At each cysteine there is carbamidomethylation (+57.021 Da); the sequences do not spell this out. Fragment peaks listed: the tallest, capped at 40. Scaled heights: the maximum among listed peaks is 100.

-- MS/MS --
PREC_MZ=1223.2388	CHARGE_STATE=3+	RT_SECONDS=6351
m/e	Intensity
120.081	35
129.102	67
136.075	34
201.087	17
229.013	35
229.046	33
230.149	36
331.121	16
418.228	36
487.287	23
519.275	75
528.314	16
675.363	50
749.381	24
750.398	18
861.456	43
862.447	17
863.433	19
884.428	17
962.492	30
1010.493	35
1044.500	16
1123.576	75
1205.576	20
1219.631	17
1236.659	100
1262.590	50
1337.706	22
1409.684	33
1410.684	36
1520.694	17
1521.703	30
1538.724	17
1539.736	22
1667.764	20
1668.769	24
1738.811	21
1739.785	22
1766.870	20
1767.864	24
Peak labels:
120.081,immonium F
136.075,immonium Y
201.087,y2-H2O
230.149,int(TK)
418.228,y4
487.287,b5
519.275,y5
675.363,y7
749.381,b7
861.456,y8
863.433,b8
962.492,y9
1010.493,b9
1123.576,b10
1205.576,y11
1219.631,b11-NH3
1236.659,b11
1262.590,y12
1337.706,b12
1409.684,y13
1410.684,y13 M+1
1520.694,y14-H2O
1521.703,y14-NH3
1538.724,y14
1539.736,y14 M+1
1667.764,y15
1668.769,y15 M+1
1738.811,y16
1766.870,b16
1767.864,b16 M+1
Assignment: KSGTIFDNFLITNDEAYAEEFGNETWGVTKAAE
Probability correct: 99%
Modified residues: none
Calculated mass: 3666.7002 Da
Matched intensity: 80%
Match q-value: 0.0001
Protein match: Calreticulin (CALR, P27797)
Protein positions: 322-354
Stretches of unproven order: K1-I5, F6-D7, N13-A16, N23-E24, G27-V28, K30-E33

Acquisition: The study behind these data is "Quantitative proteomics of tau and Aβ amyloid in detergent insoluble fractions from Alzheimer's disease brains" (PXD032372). The origin of the sample is Homo sapiens. Conditions of this sample: material: frontal cortex; clinical group: Alzheimer's disease. Proteins were digested with Lys-N. Instrument: Orbitrap Eclipse (fragmentation by HCD).